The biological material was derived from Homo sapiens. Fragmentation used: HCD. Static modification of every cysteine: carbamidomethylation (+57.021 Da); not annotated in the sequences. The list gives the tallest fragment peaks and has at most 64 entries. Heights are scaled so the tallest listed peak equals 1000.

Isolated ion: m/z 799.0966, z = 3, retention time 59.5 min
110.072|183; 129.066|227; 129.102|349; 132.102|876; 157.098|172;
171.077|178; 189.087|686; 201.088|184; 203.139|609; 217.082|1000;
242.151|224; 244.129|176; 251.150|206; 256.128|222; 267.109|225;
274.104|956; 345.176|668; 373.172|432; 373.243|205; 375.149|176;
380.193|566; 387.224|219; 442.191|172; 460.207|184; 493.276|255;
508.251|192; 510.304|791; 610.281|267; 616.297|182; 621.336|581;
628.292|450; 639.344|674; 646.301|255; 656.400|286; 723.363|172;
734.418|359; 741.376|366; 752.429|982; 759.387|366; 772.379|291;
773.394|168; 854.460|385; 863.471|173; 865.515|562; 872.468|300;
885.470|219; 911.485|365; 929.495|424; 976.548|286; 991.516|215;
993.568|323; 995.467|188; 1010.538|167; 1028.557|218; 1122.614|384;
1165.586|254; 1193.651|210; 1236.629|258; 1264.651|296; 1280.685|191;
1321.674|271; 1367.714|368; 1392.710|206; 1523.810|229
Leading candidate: SEGVSSVLLGVSSAEQLIEHLGAL (0.99)
Molecular formula: C104H175N27O37; Calculated mass: 2394.2642 Da; Intensity explained: 81%; Protein: Voltage-gated potassium channel subunit beta-3 (KCNAB3, O43448); Species: Homo sapiens; Measured neutral mass: 2394.268 Da; Stretches of unproven order: S1-E2, S6-V7, L21-G22
What each peak is: 132.102 [y1]; 203.139 [y2]; 373.243 [y4]; 510.304 [y5]; 639.344 [y6]; 752.429 [y7]; 865.515 [y8]; 993.568 [y9]; 1122.614 [y10]; 1193.651 [y11]; 1280.685 [y12]; 1367.714 [y13]; 1523.810 [y15]; 217.082 [b2]; 274.104 [b3]; 373.172 [b4]; 460.207 [b5]; 646.301 [b7]; 759.387 [b8]; 872.468 [b9]; 929.495 [b10]; 1028.557 [b11]; 242.151 [y3-H2O]; 621.336 [y6-H2O]; 734.418 [y7-H2O]; 976.548 [y9-NH3]; 442.191 [b5-H2O]; 628.292 [b7-H2O]; 741.376 [b8-H2O]; 854.460 [b9-H2O]; 911.485 [b10-H2O]; 189.087 [a2]; 345.176 [a4]; 129.066 [internal GA]; 129.102 [internal GV-CO]; 157.098 [internal GV]; 201.088 [internal AE]; 244.129 [internal GVS]; 251.150 [internal HL]; 267.109 [internal EH]; 375.149 [internal SSAE]; 380.193 [internal IEH]; 387.224 [internal SSVL]; 493.276 [internal LIEH]; 110.072 [immonium H]